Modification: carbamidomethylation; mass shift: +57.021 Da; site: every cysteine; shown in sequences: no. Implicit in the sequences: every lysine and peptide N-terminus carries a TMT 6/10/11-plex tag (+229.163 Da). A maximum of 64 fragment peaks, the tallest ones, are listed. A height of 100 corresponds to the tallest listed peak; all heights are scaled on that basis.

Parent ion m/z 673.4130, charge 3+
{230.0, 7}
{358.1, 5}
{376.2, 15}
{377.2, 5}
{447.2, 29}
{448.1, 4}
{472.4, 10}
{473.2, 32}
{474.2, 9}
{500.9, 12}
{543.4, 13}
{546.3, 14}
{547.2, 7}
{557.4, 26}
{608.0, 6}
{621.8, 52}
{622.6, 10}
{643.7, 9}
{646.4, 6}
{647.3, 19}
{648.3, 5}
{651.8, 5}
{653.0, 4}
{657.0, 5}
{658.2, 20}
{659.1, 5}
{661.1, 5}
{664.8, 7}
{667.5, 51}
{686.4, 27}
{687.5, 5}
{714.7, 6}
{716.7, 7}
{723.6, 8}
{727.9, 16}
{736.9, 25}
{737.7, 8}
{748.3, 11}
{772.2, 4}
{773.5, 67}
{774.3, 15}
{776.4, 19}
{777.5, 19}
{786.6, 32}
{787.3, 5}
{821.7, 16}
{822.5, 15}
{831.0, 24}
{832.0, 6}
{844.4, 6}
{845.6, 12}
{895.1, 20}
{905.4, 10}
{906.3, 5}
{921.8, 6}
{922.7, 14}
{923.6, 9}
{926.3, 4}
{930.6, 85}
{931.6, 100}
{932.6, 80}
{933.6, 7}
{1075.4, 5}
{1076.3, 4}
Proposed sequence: QDLKGLEETVAK (very high, 99%)
Explained intensity: 47% | Cleavages seen: 9 of 11 | Organism: Homo sapiens | Stretches of unproven order: L3-K4, G5-L6
Peak annotations:
m/z 358.1: b1
m/z 376.2: y1
m/z 377.2: y1 isotope
m/z 447.2: y2
m/z 448.1: y2 isotope
m/z 472.4: b4^2+
m/z 473.2: b2
m/z 474.2: b2 isotope
m/z 500.9: b5^2+ or y7-H2O^2+
m/z 546.3: y3
m/z 557.4: b6^2+
m/z 621.8: b7^2+
m/z 647.3: y4
m/z 648.3: y4 isotope
m/z 667.5: prec-H2O^3+
m/z 686.4: b8^2+
m/z 727.9: b9-H2O^2+
m/z 736.9: b9^2+
m/z 773.5: y10^2+
m/z 776.4: y5
m/z 786.6: b10^2+
m/z 831.0: y11^2+
m/z 905.4: y6
m/z 906.3: y6 isotope
m/z 1075.4: y8
m/z 1076.3: y8 isotope

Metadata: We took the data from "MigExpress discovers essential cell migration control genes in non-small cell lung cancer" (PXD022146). The sample analysed here came from Homo sapiens. Sample conditions: material: cultured cells (cell lysate); medium: RPMI with 10% FBS. Protease: trypsin. The mass spectrometer used was Orbitrap Fusion Lumos, with CID as the fragmentation method. Fragment masses are of low resolution, good to about 0.5 m/z.